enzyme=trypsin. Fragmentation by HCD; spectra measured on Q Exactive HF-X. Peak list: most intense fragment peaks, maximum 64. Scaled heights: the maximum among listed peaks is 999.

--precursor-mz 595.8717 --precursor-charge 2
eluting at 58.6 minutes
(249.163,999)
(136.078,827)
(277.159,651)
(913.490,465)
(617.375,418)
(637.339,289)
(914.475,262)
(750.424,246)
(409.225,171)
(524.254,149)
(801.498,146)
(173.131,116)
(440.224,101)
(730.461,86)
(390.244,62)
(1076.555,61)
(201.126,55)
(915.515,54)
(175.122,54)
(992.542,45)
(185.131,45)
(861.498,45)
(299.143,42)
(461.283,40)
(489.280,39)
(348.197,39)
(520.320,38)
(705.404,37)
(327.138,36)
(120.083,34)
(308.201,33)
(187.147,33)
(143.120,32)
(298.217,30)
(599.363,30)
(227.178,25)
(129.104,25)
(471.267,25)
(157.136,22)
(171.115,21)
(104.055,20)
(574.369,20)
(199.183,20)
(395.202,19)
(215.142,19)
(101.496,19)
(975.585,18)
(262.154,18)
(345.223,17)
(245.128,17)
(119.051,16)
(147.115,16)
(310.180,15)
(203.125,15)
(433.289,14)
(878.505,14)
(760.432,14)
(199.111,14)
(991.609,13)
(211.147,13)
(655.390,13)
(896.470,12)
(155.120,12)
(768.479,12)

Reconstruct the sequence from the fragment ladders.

Charge 2+ and m/z 595.8717 put the neutral mass of the precursor at 1189.729 Da.

The y-ion series, read from the C-terminus, with a start of 19.018 (water plus a proton):
y1 147.115: +128.097 = K
y2 310.180: +163.065 = Y
y4 520.320: +210.140 = a gap that fits L/I + P (order open)
y5 617.375: +97.055 = P
y6 730.461: +113.086 = L/I
y7 801.498: +71.037 = A
From the last y ion up to MH+: 389.24 = an unassigned stretch

The b-ion series, read from the N-terminus, with a start of 1.007 (one proton):
b2 277.159: +276.152 = a gap that fits L/I + Y (order open)
b3 390.244: +113.085 = L/I
b4 461.283: +71.039 = A
b5 574.369: +113.086 = L/I
b7 768.479: +194.110 = perhaps P + P
From the final b ion to the whole peptide (MH+ minus water): 404.25 = an unassigned stretch

Across the two ladders, b 768.479 to the complement of y 520.320: 97.06 = P
Across the two ladders, b 768.479 to the complement of y 310.180: 113.08 = L/I

Combined: <gap 276.152>LALPPLYK. These steps give only the mass of each gap. L = Leu or Ile.

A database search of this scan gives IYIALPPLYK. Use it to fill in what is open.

- IY: calculated 276.147, observed 276.152
Its calculated mass is 1189.711 Da, and the precursor gives 1189.729.

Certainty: 99%
Matched peaks: 147.115 = y1 | 310.180 = y2 | 520.320 = y4 | 617.375 = y5 | 730.461 = y6 | 801.498 = y7 | 277.159 = b2 | 390.244 = b3 | 461.283 = b4 | 574.369 = b5 | 768.479 = b7 | 129.104 = y1-18 | 249.163 = a2 | 433.289 = a4 | 157.136 = IA-28 internal | 185.131 = IA internal | 211.147 = LP internal | 298.217 = IAL internal | 308.201 = LPP internal | 348.197 = YIA internal | 471.267 = PPLY internal | 136.078 = immonium Y
Looks chimeric with: LYYLLDFSR/2 at m/z 595.33, with 175.122 = y1 | 262.154 = y2 | 409.225 = y3 | 440.224 = b3 | 524.254 = y4 | 637.339 = y5 | 750.424 = y6 | 913.490 = y7 | 1076.555 = y8